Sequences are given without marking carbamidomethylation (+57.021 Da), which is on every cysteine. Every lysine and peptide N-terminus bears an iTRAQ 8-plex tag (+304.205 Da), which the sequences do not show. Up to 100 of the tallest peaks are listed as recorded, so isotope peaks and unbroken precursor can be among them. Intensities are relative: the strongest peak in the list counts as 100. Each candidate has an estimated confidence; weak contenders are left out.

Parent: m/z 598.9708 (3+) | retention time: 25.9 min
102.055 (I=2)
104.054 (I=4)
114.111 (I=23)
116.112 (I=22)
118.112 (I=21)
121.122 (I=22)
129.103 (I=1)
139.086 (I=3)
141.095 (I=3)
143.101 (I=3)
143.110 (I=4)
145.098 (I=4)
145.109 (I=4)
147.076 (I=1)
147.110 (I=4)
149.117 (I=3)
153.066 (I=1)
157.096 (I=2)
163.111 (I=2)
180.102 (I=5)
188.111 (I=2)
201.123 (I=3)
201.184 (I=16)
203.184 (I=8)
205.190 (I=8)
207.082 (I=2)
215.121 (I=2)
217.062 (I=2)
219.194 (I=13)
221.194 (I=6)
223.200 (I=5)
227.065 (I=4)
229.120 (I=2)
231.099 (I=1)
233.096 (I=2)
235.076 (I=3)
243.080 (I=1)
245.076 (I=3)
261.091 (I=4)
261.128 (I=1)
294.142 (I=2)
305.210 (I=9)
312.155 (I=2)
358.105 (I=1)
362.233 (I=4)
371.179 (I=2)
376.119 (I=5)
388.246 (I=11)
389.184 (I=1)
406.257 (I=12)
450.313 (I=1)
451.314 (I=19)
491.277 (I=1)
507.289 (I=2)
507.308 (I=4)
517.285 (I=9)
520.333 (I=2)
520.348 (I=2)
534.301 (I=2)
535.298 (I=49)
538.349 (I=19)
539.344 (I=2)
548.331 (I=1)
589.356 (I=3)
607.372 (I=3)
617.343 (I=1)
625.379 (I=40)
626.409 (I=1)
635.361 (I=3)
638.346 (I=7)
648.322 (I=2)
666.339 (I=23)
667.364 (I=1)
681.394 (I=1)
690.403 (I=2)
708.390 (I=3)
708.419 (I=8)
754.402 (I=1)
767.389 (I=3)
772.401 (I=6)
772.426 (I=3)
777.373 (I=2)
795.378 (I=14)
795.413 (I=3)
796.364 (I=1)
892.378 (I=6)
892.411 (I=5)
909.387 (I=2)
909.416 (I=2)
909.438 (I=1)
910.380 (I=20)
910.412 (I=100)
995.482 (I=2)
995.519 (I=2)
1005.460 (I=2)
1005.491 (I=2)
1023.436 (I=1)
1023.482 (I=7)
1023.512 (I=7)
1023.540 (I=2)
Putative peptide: TEMEDLM(+15.99)SSK
Probability: 99%
Monoisotopic mass: 1793.9001 Da | Precursor mass error: -5.3 ppm | Protein's organism: Felis catus | Observed mass: 1793.891 Da
Peaks accounted for: {"102.06": "immonium E", "104.05": "immonium M", "114.11": "tag reporter", "116.11": "tag reporter", "118.11": "tag reporter", "121.12": "tag reporter", "227.07": "int(ED-H2O)", "233.10": "int(EM-CO)", "243.08": "int(EM-H2O)", "245.08": "int(ED)", "261.09": "int(EM)", "305.21": "cleaved tag", "406.26": "b1", "451.31": "y1", "507.31": "a2", "517.29": "b2-H2O", "520.33": "y2-H2O", "535.30": "b2", "538.35": "y2", "607.37": "y3-H2O", "625.38": "y3", "638.35": "a3", "648.32": "b3-H2O", "666.34": "b3", "708.42": "y4-CH4SO", "754.40": "y4-H2O", "767.39": "a4", "772.43": "y4", "777.37": "b4-H2O", "795.38": "b4", "892.41": "b5-H2O", "910.41": "b5", "1005.49": "b6-H2O", "1023.51": "b6"}

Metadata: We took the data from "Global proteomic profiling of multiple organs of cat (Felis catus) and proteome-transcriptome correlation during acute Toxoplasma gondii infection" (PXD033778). Species of origin: Felis catus. Experimental condition: time: 7 days post-infection. The peptides result from digestion with trypsin. The mass spectrometer used for acquisition was TripleTOF 5600.